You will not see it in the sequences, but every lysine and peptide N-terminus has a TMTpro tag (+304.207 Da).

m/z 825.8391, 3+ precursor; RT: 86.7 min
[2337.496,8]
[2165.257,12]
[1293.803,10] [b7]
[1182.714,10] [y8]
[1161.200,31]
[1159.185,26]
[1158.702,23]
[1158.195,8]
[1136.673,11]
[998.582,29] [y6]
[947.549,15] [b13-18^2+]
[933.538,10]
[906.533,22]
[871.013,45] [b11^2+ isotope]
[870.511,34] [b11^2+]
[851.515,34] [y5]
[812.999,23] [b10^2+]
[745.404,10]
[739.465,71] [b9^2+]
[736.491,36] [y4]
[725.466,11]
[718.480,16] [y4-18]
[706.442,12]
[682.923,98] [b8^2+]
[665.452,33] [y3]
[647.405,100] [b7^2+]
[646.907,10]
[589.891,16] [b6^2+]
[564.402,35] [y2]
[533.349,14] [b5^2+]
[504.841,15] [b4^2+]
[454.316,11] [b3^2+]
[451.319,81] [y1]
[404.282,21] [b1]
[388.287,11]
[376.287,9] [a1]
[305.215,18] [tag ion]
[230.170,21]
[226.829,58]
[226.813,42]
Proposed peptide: VKATGLDALFDATIK
Estimated confidence: uncertain, 50%
Competing matches: VKATGLDALFDATLK, uncertain, 50%
Precursor neutral mass: 2474.495 Da

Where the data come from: Digestion protease: trypsin. Tandem mass spectra were obtained on Orbitrap Fusion Lumos.